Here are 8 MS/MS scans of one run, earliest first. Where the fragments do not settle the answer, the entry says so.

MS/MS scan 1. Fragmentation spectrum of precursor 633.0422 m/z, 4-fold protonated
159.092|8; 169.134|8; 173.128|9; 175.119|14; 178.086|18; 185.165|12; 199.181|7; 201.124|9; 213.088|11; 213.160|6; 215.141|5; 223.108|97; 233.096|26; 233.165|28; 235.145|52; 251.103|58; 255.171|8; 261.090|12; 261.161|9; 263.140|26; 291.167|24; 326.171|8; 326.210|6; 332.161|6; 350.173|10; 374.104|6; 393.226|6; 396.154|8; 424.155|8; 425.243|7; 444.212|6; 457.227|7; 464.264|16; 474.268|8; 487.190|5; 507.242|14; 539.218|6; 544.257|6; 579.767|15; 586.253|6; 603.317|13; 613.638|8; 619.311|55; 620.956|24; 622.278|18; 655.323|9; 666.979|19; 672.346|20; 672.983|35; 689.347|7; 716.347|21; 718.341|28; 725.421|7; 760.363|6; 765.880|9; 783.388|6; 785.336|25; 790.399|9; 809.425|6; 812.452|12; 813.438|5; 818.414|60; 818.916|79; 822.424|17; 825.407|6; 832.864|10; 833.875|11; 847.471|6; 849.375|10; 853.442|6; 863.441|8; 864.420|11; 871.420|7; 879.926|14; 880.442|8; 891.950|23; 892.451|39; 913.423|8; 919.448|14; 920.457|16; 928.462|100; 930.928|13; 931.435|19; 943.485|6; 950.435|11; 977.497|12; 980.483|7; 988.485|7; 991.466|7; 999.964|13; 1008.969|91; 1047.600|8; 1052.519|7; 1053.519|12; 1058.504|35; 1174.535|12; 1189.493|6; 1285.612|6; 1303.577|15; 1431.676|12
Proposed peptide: YSYVC[+58.0055]PDLVKEFNKYDTDGSK, 90%
From protein: Actin-related protein 3 (Actr3, Q99JY9); Observed mass: 2528.140 Da
Peaks accounted for:
291.167,y3
507.242,y5
622.278,y6
785.336,y7
913.423,y8
457.227,y8^2+
1174.535,y10
1303.577,y11
1431.676,y12
716.347,y12^2+
765.880,y13^2+
822.424,y14^2+
879.926,y15^2+
928.462,y16^2+
619.311,y16^3+
1008.969,y17^2+
672.983,y17^3+
1058.504,y18^2+
760.363,y19^3+
251.103,b2
871.420,y15-17^2+
919.448,y16-18^2+
999.964,y17-18^2+
233.096,b2-18
396.154,b3-18
864.420,b14-17^2+
223.108,a2
185.165,int. LV-28
213.088,int. PD
213.160,int. LV
235.145,int. YV-28
261.090,int. VC[+58.0055]
263.140,int. YV
326.171,int. PDL
332.161,int. SYV-18
350.173,int. SYV
374.104,int. C[+58.0055]PD
424.155,int. YVC[+58.0055]
425.243,int. PDLV
487.190,int. C[+58.0055]PDL
880.442,y15^2+ isotope

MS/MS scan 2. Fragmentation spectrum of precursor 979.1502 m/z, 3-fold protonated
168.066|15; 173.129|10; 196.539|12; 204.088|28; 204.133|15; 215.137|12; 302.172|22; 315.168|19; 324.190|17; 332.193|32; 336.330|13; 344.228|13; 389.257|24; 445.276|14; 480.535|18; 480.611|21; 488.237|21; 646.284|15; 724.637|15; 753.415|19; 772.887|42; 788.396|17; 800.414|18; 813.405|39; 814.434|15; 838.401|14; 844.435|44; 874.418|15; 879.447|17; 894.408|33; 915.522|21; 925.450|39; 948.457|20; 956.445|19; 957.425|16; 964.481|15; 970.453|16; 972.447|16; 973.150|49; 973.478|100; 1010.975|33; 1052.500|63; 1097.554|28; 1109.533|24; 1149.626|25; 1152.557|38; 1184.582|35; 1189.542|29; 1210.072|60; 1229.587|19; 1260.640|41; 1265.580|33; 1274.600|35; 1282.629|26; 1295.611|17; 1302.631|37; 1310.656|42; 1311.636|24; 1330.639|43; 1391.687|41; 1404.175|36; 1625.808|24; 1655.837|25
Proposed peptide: KFIQDSIFGLC[+58.0055]PHMTEDNKDLIQGK, 90%
From protein: Protein disulfide-isomerase A3 (Pdia3, P27773); Observed mass: 2934.429 Da
Peaks accounted for:
204.133,y2
332.193,y3
445.276,y4
915.522,y8
1260.640,y11
1391.687,y12
1625.808,y14
813.405,y14^2+
1052.500,y18^2+
1152.557,y20^2+
1210.072,y21^2+
1330.639,y23^2+
1404.175,y24^2+
389.257,b3
1149.626,b10
1310.656,b11
772.887,b13^2+
838.401,b14^2+
1010.975,b17^2+
1189.542,b20^2+
1302.631,b22^2+
315.168,y3-17
970.453,y17-17^2+
1265.580,y22-17^2+
814.434,b7-18
973.150,p-18^3+
973.478,p-17^3+

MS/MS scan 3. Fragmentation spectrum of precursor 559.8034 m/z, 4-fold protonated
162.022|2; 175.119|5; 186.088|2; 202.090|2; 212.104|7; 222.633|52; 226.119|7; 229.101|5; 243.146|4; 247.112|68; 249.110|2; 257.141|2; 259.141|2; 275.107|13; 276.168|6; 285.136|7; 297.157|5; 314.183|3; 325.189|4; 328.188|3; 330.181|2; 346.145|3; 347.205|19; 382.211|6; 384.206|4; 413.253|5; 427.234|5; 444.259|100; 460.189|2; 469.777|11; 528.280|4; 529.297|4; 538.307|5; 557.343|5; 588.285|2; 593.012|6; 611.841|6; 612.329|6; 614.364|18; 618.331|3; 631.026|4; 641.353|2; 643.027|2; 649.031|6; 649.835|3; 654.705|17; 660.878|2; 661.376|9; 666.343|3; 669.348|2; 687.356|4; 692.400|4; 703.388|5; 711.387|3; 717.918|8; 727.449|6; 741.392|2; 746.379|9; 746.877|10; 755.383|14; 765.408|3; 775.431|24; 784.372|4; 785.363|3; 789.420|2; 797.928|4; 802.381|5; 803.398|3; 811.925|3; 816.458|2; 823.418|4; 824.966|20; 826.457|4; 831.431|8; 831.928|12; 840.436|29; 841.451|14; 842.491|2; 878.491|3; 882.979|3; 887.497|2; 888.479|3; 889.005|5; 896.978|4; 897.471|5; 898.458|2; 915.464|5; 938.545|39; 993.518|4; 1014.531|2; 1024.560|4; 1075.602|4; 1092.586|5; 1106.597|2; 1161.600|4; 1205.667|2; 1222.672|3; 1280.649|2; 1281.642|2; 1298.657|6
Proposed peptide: C[+58.0055]LANKVDLVFHPNIGLPATR, 90%
From protein: Alpha-2-macroglobulin-P (A2m, Q6GQT1); Observed mass: 2235.184 Da
Peaks accounted for:
175.119,y1
276.168,y2
347.205,y3
444.259,y4
222.633,y4^2+
557.343,y5
614.364,y6
727.449,y7
938.545,y9
469.777,y9^2+
1075.602,y10
538.307,y10^2+
1222.672,y11
611.841,y11^2+
661.376,y12^2+
717.918,y13^2+
775.431,y14^2+
824.966,y15^2+
593.012,y16^3+
631.026,y17^3+
654.705,y18^3+
692.400,y19^3+
275.107,b2
346.145,b3
460.189,b4
588.285,b5
687.356,b6
802.381,b7
915.464,b8
1014.531,b9
1161.600,b10
1298.657,b11
649.835,b11^2+
755.383,b13^2+
811.925,b14^2+
840.436,b15^2+
896.978,b16^2+
259.141,y2-17
330.181,y3-17
427.234,y4-17
529.297,y10-18^2+
816.458,y15-17^2+
669.348,b6-18
784.372,b7-18
1280.649,b11-18
1281.642,b11-17
746.379,b13-18^2+
746.877,b13-17^2+
831.431,b15-18^2+
831.928,b15-17^2+
247.112,a2
186.088,int. AN
212.104,int. PN
243.146,int. NK
257.141,int. FH-28
285.136,int. FH
314.183,int. ANK
325.189,int. PNI
328.188,int. VDL
382.211,int. PNIG
384.206,int. VFH
413.253,int. ANKV
785.363,b7-18 isotope
897.471,b16^2+ isotope

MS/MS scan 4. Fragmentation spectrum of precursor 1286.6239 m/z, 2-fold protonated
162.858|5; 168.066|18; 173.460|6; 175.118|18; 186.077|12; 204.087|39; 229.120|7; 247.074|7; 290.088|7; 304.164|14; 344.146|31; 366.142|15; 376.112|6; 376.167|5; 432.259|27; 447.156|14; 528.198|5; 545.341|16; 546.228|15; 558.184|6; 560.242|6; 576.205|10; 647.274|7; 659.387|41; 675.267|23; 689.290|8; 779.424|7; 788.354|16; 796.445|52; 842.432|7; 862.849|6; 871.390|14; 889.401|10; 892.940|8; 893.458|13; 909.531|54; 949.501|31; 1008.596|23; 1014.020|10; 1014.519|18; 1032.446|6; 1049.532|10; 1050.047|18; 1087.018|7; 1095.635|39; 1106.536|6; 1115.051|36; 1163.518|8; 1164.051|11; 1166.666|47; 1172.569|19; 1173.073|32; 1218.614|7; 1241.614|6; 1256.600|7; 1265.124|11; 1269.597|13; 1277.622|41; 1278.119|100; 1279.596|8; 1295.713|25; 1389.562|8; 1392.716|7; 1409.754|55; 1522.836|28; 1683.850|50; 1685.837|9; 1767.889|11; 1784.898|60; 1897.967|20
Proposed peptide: VEDMAELTC[+58.0055]LNEASVLHNLKER, 90%
From protein: Myosin-9 (Myh9, Q8VDD5); Observed mass: 2571.233 Da
Peaks accounted for:
175.118,y1
304.164,y2
432.259,y3
545.341,y4
659.387,y5
796.445,y6
909.531,y7
1008.596,y8
1095.635,y9
1166.666,y10
1295.713,y11
1409.754,y12
1522.836,y13
1683.850,y14
842.432,y14^2+
1784.898,y15
1897.967,y16
949.501,y16^2+
1014.020,y17^2+
1049.532,y18^2+
1115.051,y19^2+
1172.569,y20^2+
229.120,b2
344.146,b3
546.228,b5
675.267,b6
788.354,b7
889.401,b8
779.424,y6-17
1392.716,y12-17
1767.889,y15-17
1106.536,y19-17^2+
1164.051,y20-17^2+
871.390,b8-18
1389.562,b12-17
647.274,a6
1277.622,p-18^2+
1278.119,p-17^2+
247.074,int. DM
376.112,int. EDM
447.156,int. EDMA
1014.519,y17^2+ isotope
1050.047,y18^2+ isotope
1173.073,y20^2+ isotope

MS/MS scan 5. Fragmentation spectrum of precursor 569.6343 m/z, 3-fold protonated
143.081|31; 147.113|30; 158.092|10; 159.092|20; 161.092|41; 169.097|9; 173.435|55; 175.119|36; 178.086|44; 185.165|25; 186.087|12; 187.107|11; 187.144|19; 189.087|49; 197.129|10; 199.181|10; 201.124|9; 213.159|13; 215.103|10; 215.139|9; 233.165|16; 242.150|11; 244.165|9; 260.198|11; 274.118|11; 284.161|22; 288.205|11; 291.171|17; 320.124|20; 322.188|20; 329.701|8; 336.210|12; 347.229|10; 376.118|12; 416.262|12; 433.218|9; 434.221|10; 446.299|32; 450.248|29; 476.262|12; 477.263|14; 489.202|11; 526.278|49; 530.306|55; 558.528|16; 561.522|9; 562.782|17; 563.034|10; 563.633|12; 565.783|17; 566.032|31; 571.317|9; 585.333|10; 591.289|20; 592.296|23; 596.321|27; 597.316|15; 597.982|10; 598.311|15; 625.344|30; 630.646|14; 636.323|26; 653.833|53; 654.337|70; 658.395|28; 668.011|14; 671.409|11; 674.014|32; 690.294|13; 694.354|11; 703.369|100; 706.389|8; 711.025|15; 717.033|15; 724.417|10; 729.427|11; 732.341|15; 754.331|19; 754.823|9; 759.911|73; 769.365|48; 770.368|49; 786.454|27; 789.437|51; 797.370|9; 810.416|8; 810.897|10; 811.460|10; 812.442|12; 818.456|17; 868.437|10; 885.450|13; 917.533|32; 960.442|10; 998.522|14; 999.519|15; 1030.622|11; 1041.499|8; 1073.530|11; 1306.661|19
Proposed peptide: STIVDC[+58.0055]LKDLDVSIK, 90%
From protein: AP-1 complex subunit gamma-1 (Ap1g1, P22892); Observed mass: 1705.881 Da
Peaks accounted for:
147.113,y1
260.198,y2
347.229,y3
446.299,y4
789.437,y7
917.533,y8
1030.622,y9
596.321,y10^2+
1306.661,y11
653.833,y11^2+
703.369,y12^2+
759.911,y13^2+
189.087,b2
215.139,y4-17^2+
284.161,b3-18
161.092,a2
563.633,p-18^3+
376.118,int. VDC[+58.0055]
489.202,int. IVDC[+58.0055]
654.337,y11^2+ isotope
Probable second peptide in the scan: NAAPALPATLGALEQLR (3+), giving y1 175.119, b2 186.087, y2 288.205, y3 416.262, y5 658.395, b8 706.389, y6 729.427, y7 786.454

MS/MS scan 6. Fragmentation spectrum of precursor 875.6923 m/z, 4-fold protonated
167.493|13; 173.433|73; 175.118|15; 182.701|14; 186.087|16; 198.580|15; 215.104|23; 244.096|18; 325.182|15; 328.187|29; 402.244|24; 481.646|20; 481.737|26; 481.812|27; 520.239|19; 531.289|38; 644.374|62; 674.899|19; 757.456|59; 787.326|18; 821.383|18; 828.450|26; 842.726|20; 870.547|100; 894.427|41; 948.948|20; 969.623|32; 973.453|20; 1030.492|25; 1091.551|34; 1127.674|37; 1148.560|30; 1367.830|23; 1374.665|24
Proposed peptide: DVLFLKDC[+58.0055]VGPEVENAC[+58.0055]ANPAAGTVILLENLR, 90%
From protein: Phosphoglycerate kinase 1 (Pgk1, P09411); Observed mass: 3498.740 Da
Peaks accounted for:
175.118,y1
402.244,y3
531.289,y4
644.374,y5
757.456,y6
870.547,y7
969.623,y8
1127.674,y10
215.104,b2
328.187,b3
1091.551,b9
1148.560,b10
1374.665,b12
894.427,b16^2+
674.899,y13-18^2+
186.087,int. NA
244.096,int. EN

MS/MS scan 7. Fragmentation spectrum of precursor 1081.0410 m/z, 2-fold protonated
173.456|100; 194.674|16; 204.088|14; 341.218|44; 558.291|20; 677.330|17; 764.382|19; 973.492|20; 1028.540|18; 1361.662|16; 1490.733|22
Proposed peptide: TDVNKIEEFLEEVLC[+58.0055]PPK, 60% or other, 40%
Observed mass: 2160.067 Da
Peaks accounted for:
341.218,y3
1361.662,y11
1490.733,y12
558.291,b5

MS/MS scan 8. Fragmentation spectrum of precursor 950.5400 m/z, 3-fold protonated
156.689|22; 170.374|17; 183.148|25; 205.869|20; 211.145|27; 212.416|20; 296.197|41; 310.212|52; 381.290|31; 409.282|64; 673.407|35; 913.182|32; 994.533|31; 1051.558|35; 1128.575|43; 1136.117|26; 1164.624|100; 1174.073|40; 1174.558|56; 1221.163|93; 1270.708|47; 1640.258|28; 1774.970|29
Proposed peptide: LPVVIGGLLDVDC[+58.0055]SEDVIKNLILVVR, 60% or other, 40%
Observed mass: 2848.598 Da
Peaks accounted for:
994.533,y17^2+
1136.117,y20^2+
1164.624,y21^2+
1221.163,y22^2+
1270.708,y23^2+
211.145,b2
310.212,b3
409.282,b4
183.148,a2
381.290,a4
296.197,int. PVV

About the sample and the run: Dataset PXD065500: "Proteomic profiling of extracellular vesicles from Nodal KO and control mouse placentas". This sample is of Mus musculus origin. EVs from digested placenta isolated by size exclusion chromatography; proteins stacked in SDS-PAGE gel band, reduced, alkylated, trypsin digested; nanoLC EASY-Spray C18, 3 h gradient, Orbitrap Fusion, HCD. The sample: material: placental extracellular vesicles; time: embryonic day 10.5; extract: size exclusion chromatography EVs, gel band. Protease used: trypsin. Instrument: Orbitrap Fusion.